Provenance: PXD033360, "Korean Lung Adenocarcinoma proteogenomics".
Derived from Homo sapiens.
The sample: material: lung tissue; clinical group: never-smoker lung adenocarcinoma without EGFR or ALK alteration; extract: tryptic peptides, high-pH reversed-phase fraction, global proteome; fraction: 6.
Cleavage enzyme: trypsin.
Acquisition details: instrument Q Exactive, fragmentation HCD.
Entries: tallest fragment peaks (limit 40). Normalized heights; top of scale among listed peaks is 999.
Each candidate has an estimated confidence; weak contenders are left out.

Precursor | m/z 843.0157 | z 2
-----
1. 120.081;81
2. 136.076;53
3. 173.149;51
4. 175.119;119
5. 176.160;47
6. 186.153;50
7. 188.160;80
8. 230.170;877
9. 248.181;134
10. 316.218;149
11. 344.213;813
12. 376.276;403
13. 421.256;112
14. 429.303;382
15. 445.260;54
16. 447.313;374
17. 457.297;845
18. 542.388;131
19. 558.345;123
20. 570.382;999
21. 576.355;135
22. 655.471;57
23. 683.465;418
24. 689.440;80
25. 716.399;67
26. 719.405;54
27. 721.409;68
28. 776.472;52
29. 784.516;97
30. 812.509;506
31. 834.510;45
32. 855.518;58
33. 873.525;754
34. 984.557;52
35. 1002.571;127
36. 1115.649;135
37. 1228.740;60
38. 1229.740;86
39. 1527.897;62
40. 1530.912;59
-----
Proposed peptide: [TMT6plex]-NLLLEPSLEAK[TMT6plex]
P(correct): 99%
PTMs: a TMT 6/10/11-plex tag on the N-terminus and a TMT 6/10/11-plex tag on K11 | Formula: C71[13C]8H135N15[15N]2O22 | Calculated monoisotopic mass: 1684.0177 Da | Precursor error: -0.5 ppm | Bond coverage: 10 of 10 | Source protein: Vacuolar protein sorting-associated protein 37A (VPS37A, Q8NEZ2) | Location: 283-293 | Precursor neutral mass: 1684.017 Da | Order not shown by the fragments: none
Peak annotations: 376.28 y1 | 447.31 y2 | 576.36 y3 | 689.44 y4 | 776.47 y5 | 873.53 y6 | 1002.57 y7 | 1115.65 y8 | 1228.74 y9 | 344.21 b1 | 457.30 b2 | 570.38 b3 | 683.47 b4 | 812.51 b5 | 558.35 y3-H2O | 855.52 y6-H2O | 984.56 y7-H2O | 316.22 a1 | 429.30 a2 | 542.39 a3 | 655.47 a4 | 784.52 a5 | 834.51 precursor-NH3(2+) | 230.17 tag ion | 1229.74 y9 M+1